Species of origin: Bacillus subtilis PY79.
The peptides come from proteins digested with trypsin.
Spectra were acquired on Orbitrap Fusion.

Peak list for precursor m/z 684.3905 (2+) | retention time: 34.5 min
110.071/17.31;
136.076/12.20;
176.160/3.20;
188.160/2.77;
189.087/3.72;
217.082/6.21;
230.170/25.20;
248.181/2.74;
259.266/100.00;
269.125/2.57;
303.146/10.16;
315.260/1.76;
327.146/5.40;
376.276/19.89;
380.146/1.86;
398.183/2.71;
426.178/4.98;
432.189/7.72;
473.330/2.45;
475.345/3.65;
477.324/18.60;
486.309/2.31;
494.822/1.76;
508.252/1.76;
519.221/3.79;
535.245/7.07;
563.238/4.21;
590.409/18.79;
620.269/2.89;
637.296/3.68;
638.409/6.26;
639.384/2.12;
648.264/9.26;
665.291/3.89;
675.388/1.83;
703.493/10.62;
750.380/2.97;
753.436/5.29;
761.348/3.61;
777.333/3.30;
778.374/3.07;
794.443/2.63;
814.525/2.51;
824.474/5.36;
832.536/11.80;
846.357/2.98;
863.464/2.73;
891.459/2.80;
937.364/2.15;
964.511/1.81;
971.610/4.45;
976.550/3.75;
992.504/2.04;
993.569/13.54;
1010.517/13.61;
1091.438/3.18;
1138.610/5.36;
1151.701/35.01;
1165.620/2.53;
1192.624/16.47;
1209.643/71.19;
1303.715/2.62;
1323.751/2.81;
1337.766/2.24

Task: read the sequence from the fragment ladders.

Since the precursor at m/z 684.3905 has charge 2+, its neutral mass is 1366.766 Da.

y series read C-terminus first; origin at water plus a proton (19.018):
y1 376.276: +357.258 = K(+229.16)
y2 477.324: +101.048 = T
y3 590.409: +113.085 = L/I
y4 703.493: +113.084 = L/I
y5 832.536: +129.043 = E
y7 1151.701: +319.165 = a gap, perhaps R + Y
The last y ion falls 216.07 short of MH+, which corresponds to a gap, perhaps D + T, or E + S

Start at 1.007 (a proton) and follow the b series from the N-terminus:
b2 217.082: +216.075 = a gap, perhaps D + T, or E + S
b3 380.146: +163.064 = Y
b5 665.291: +285.145 = a gap, perhaps E + R, or V + W
b6 778.374: +113.083 = L/I
b7 891.459: +113.085 = L/I
b8 992.504: +101.045 = T
Whole peptide (MH+, less water) minus the last b ion: 357.26 = K(+229.16)

From b 380.146, y 832.536 and the neutral mass: 156.10 = R

Sequence with mass gaps: {216.075}YRELLTK[TMT6plex]. Any L could be I.

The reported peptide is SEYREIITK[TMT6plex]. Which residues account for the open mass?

216.075: SE, 216.075 by calculation
Total: 1366.766 Da calculated, 1366.766 Da from the precursor.

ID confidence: very high
Marked peaks:
  136.076 Y immonium
  189.087 a2
  217.082 b2
  230.170 cleaved tag
  376.276 y1
  380.146 b3
  477.324 y2
  486.309 y6-NH3^2
  494.822 y6^2
  519.221 b4-NH3
  590.409 y3
  637.296 a5
  648.264 b5-NH3
  665.291 b5
  675.388 precursor-H2O^2
  703.493 y4
  750.380 a6
  761.348 b6-NH3
  778.374 b6
  814.525 y5-H2O
  832.536 y5
  863.464 a7
  891.459 b7
  964.511 a8
  971.610 y6-NH3
  992.504 b8
  1151.701 y7